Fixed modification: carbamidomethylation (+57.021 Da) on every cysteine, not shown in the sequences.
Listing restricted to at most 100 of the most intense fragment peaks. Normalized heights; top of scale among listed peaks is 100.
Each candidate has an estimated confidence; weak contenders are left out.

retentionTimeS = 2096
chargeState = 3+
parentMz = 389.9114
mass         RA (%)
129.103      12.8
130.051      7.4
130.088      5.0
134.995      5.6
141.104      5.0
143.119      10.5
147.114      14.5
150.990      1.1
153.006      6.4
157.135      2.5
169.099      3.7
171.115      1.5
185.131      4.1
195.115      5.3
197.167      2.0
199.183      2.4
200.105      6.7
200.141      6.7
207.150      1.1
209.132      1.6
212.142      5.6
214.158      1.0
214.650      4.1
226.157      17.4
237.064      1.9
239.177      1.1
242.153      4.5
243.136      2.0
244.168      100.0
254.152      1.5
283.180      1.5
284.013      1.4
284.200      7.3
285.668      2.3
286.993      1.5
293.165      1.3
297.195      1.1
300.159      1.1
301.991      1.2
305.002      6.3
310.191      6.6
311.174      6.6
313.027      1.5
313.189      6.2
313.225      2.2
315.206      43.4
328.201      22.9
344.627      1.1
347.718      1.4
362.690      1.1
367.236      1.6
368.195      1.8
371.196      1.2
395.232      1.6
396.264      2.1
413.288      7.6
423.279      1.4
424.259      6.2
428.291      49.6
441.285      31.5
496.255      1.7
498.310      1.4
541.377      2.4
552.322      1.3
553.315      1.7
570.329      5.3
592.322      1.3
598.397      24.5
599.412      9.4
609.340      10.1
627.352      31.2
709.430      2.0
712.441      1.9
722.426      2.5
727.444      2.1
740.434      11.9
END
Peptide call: KAQLEGIIAPK
Probability correct: 99%
Precursor mass error: +8.6 ppm | Matched intensity: 86% | Bonds covered: 9 of 10 | Source protein: Axonemal dynein light intermediate polypeptide 1 (DNALI1, O14645) | Residues: 247-257 | Taxon: Homo sapiens | Measured neutral mass: 1166.712 Da
Ions assigned: 147.114: y1; 244.168: y2; 315.206: y3; 428.291: y4; 214.650: y4²⁺; 541.377: y5; 598.397: y6; 727.444: y7; 200.141: b2; 328.201: b3; 441.285: b4; 570.329: b5; 285.668: b5²⁺; 627.352: b6; 740.434: b7; 129.103: y1-H2O; 130.088: y1-NH3; 226.157: y2-H2O; 297.195: y3-H2O; 709.430: y7-H2O; 310.191: b3-H2O; 311.174: b3-NH3; 423.279: b4-H2O; 424.259: b4-NH3; 212.142: b4-H2O²⁺; 552.322: b5-H2O; 609.340: b6-H2O; 722.426: b7-H2O; 413.288: a4; 712.441: a7; 141.104: AP-CO internal; 143.119: GI-CO internal; 157.135: IA-CO internal; 169.099: AP internal; 171.115: GI internal; 185.131: IA internal; 200.105: AQ internal; 214.158: QL-CO internal; 242.153: QL internal; 243.136: LE internal; 284.200: GII internal; 300.159: LEG internal; 313.189: AQL internal; 371.196: QLE internal

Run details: Biological source: Homo sapiens. Fragment ions were generated by HCD.